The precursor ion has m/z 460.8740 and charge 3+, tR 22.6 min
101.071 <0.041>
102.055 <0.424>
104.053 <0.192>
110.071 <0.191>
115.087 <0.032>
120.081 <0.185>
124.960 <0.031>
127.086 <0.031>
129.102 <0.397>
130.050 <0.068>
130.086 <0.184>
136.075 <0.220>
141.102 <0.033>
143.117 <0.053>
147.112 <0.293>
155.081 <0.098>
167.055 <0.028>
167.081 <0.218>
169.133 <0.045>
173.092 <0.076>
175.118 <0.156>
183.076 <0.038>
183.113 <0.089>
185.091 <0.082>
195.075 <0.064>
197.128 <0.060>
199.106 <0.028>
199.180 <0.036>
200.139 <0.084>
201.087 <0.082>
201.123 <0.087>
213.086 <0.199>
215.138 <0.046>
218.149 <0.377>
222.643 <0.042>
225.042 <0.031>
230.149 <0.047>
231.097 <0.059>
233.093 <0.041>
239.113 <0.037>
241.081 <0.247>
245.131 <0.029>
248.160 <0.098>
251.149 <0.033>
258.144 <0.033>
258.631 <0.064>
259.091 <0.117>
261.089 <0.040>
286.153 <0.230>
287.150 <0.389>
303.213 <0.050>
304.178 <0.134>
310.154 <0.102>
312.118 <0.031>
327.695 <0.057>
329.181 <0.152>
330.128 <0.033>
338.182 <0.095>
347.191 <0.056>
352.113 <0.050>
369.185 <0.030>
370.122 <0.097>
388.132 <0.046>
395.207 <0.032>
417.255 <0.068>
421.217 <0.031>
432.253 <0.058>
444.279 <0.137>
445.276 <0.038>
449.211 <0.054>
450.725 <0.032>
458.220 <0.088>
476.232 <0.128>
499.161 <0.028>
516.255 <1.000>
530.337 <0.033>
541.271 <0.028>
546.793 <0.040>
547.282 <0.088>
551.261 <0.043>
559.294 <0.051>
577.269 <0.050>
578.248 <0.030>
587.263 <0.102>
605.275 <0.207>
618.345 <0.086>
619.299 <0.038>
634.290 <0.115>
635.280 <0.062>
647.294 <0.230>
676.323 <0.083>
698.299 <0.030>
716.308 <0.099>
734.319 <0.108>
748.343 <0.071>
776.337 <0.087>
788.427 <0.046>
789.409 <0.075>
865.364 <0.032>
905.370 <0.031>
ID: FRPDMEEEEAK [confident]
Error: -1.9 ppm | Backbone bonds with an ion: 8 of 10 | From protein: Proteasome subunit beta type-7 (PSMB7, Q99436) | Order not fixed by the main ion series: F1-R2, P3-D4
Labelled peaks: 147.112 y1; 218.149 y2; 347.191 y3; 476.232 y4; 605.275 y5; 734.319 y6; 865.364 y7; 304.178 b2; 516.255 b4; 258.631 b4^2; 647.294 b5; 776.337 b6; 129.102 y1-H2O; 130.086 y1-NH3; 200.139 y2-H2O; 201.123 y2-NH3; 329.181 y3-H2O; 458.220 y4-H2O; 587.263 y5-H2O; 716.308 y6-H2O; 287.150 b2-NH3; 619.299 a5; 748.343 a6; 173.092 int(EA-CO); 183.076 int(EA-H2O); 185.091 int(PD-CO); 201.087 int(EA); 213.086 int(PD); 231.097 int(EE-CO); 233.093 int(ME-CO); 241.081 int(EE-H2O); 259.091 int(EE); 261.089 int(ME); 312.118 int(EEA-H2O); 330.128 int(EEA); 369.185 int(RPD); 370.122 int(EEE-H2O); 388.132 int(EEE); 102.055 imm(E); 104.053 imm(M); 120.081 imm(F)

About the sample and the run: Taxon: Homo sapiens. Salivary proteins methanol/chloroform precipitated, FASP trypsin digestion, C18 desalting; nanoLC C18 (60 min 6-40% acetonitrile gradient) on Q Exactive Orbitrap, top-10 data-dependent acquisition, positive mode. Digestion protease: trypsin. Fragment spectra were generated by HCD and measured on Q Exactive.